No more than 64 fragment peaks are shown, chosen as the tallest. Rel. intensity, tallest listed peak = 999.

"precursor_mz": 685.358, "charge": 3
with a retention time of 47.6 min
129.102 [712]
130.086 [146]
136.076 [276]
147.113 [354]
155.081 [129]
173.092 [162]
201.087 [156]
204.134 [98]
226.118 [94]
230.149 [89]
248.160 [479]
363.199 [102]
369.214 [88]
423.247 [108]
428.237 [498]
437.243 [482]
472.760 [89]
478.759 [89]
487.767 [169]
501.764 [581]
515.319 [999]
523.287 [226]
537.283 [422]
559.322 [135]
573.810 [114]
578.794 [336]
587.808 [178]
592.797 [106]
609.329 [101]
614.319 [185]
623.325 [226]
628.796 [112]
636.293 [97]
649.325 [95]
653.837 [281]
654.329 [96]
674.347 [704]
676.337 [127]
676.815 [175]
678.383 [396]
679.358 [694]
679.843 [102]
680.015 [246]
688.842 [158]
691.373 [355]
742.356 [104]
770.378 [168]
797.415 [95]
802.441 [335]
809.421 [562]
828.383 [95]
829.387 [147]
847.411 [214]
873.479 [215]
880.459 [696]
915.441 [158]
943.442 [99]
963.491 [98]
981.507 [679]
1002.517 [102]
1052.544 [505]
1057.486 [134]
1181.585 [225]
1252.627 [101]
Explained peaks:
147.11: y1
248.16: y2
515.32: y5
678.38: y6
809.42: y7
880.46: y8
981.51: y9
1052.54: y10
1181.59: y11
1252.63: y12
559.32: b5
674.35: b6
802.44: b7
873.48: b8
437.24: b8^2+
1002.52: b9
501.76: b9^2+
537.28: b10^2+
587.81: b11^2+
623.33: b12^2+
688.84: b13^2+
770.38: b14^2+
847.41: b16^2+
129.10: y1-H2O
130.09: y1-NH3
230.15: y2-H2O
963.49: y9-H2O
428.24: b8-H2O^2+
614.32: b12-H2O^2+
679.84: b13-H2O^2+
679.36: prec-H2O^3+
155.08: PG internal
173.09: AT internal
201.09: AE internal
369.21: PGIT internal
136.08: imm. Y
Proposed peptides:
1) LRSTTDKAEATAMYPGITK (prob. 0.99)
PTMs: none | Molecular formula: C88H148N24O30S | Theoretical neutral mass: 2053.0514 Da | Explained intensity: 75% | Bond coverage: 13 of 18 | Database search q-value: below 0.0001 | Protein: Small ribosomal subunit protein bS20 (rpsT, A0A3E4IPG9) | Protein's organism: Bacteroides intestinalis | Residues the ladder does not order: L1-T5, P15-G16

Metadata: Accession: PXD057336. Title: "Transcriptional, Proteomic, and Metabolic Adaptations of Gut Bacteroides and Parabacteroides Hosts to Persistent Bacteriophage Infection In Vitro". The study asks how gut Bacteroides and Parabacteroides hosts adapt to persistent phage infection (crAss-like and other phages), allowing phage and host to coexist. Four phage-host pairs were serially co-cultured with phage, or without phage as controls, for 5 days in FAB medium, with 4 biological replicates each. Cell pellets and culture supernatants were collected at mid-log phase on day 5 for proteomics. Enzymatic digestion was performed using trypsin. Precursors were fragmented using HCD; instrument: Orbitrap Exploris 480.